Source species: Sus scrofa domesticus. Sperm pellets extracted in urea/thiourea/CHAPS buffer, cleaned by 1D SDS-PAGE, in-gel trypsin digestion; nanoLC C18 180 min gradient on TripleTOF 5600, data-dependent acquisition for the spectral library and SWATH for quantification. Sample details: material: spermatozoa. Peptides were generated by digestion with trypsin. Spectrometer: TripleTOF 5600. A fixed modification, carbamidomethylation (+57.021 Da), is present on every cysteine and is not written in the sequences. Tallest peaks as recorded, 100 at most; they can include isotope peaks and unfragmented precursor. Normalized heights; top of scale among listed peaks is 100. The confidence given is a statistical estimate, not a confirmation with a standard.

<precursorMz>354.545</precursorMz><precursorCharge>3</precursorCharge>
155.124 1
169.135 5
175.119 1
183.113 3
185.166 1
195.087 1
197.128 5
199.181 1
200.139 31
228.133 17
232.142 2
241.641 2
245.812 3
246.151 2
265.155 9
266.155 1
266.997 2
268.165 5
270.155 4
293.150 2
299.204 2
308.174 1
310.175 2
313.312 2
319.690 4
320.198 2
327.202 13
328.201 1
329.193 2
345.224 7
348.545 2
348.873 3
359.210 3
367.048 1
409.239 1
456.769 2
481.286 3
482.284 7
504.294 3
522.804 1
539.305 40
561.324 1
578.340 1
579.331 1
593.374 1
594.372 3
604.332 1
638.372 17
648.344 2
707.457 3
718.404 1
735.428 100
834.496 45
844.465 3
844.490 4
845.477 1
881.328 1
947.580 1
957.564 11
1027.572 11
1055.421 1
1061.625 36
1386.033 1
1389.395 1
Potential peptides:
1. NLVPVGHLGR	almost certain
Modified residues: none
Calculated monoisotopic mass: 1060.6142 Da
Explained intensity: 81%
Bonds covered: 9 of 9
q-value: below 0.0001
Order not shown by the fragments: none
Explained peaks: 175.119 y1; 232.142 y2; 345.224 y3; 482.284 y4; 539.305 y5; 270.155 y5(2+); 638.372 y6; 319.690 y6(2+); 735.428 y7; 245.812 y7(3+); 834.496 y8; 947.580 y9; 228.133 b2; 327.202 b3; 359.210 b7(2+); 328.201 y3-17; 718.404 y7-17; 409.239 y8-17(2+); 310.175 b3-17; 200.139 a2; 299.204 a3; 348.545 parent-18(3+); 348.873 parent-17(3+); 1061.625 parent; 169.135 internal-VP-28; 195.087 internal-GH; 197.128 internal-VP; 308.174 internal-GHL; 504.294 internal-PVGHL